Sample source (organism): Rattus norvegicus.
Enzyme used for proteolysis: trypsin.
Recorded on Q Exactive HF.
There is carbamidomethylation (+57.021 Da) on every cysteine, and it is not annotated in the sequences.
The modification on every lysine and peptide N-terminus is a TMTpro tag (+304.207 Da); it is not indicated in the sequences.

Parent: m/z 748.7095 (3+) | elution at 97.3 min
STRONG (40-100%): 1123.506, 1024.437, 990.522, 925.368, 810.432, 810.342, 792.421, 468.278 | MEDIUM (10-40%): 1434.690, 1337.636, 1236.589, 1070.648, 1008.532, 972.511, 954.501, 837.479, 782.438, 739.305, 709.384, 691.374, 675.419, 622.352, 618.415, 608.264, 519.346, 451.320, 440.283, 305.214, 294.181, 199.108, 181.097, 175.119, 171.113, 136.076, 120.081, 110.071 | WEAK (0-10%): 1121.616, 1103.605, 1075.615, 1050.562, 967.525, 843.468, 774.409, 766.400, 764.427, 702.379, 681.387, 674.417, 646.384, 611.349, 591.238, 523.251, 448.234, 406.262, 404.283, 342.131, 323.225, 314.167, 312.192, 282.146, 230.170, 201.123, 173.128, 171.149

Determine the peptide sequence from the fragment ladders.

Precursor m/z 748.7095 at 3+ works out to 2243.107 Da neutral mass.

Start at 19.018 (water plus a proton) and follow the y series from the C-terminus:
y1 175.119: +156.101 = R
y3 448.234: +273.115 = a gap consistent with C(+57.02) + L/I, or S + W
y4 608.264: +160.030 = C(+57.02)
y5 739.305: +131.041 = M
y6 810.342: +71.037 = A
y7 925.368: +115.026 = D
y8 1024.437: +99.069 = V
y9 1123.506: +99.069 = V
y10 1236.589: +113.083 = L/I
y11 1337.636: +101.047 = T
y12 1434.690: +97.054 = P
Spacing between the final y ion and MH+: 809.42 = residues not identified by this step

Beginning at a proton (1.007), read the b ions from the N-terminus:
b1 468.278: +467.271 = Y with the terminal +304.21
b3 622.352: +154.074 = a gap consistent with G + P
b4 709.384: +87.032 = S
b5 810.432: +101.048 = T
b7 1008.532: +198.100 = a gap consistent with P + T
b8 1121.616: +113.084 = L/I

These steps get as far as Y[154.074]STPTLVVDAMC[273.115]R, leaving the gaps open. L is written for L/I.

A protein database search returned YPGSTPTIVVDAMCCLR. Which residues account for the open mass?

PG weighs 154.074, for the gap of 154.074.
C(cam)L weighs 273.115, for the gap of 273.115.
The whole peptide comes to 2243.107 Da, against 2243.107 measured.

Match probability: 99%
Fragment matches:
m/z 136.08: Y immonium
m/z 171.11: TP-CO internal
m/z 175.12: y1+
m/z 181.10: TP-H2O internal
m/z 199.11: TP internal
m/z 294.18: PTI-H2O internal
m/z 305.21: intact tag
m/z 312.19: PTI internal
m/z 440.28: a1+
m/z 448.23: y3+
m/z 468.28: b1+
m/z 591.24: y4-NH3+
m/z 608.26: y4+
m/z 622.35: b3+
m/z 681.39: a4+
m/z 691.37: b4-H2O+
m/z 709.38: b4+
m/z 739.31: y5+
m/z 782.44: a5+
m/z 792.42: b5-H2O+
m/z 810.34: y6+
m/z 810.43: b5+
m/z 925.37: y7+
m/z 990.52: b7-H2O+
m/z 1008.53: b7+
m/z 1024.44: y8+
m/z 1103.61: b8-H2O+
m/z 1121.62: b8+
m/z 1123.51: y9+
m/z 1236.59: y10+
m/z 1337.64: y11+
m/z 1434.69: y12+